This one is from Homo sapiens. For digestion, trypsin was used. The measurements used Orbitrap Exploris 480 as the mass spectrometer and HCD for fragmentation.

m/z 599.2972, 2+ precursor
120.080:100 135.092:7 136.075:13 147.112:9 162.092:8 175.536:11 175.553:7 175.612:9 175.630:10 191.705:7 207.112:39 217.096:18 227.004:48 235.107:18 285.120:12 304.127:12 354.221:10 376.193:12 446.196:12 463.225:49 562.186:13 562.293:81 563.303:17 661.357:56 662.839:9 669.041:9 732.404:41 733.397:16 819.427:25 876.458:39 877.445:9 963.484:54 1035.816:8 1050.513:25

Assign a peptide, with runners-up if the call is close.
  FSSGSAVVSGGSR - 99%

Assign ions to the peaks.
120.080 is imm. F, 562.293 is y6, 661.357 is y7, 963.484 is y11, 463.225 is y5, 732.404 is y8, 876.458 is y10, 207.112 is a2, 1050.513 is y12, 819.427 is y9, 217.096 is b2-H2O, 235.107 is b2, 376.193 is y4, 446.196 is y5-NH3, 304.127 is b3-H2O

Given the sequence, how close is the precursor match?
Calculation gives m/z 599.2966, hence an error of +1.1 ppm.

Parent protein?
Keratin, type II cytoskeletal 2 epidermal (KRT2, P35908), residues 22 to 34.

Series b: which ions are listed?
b2.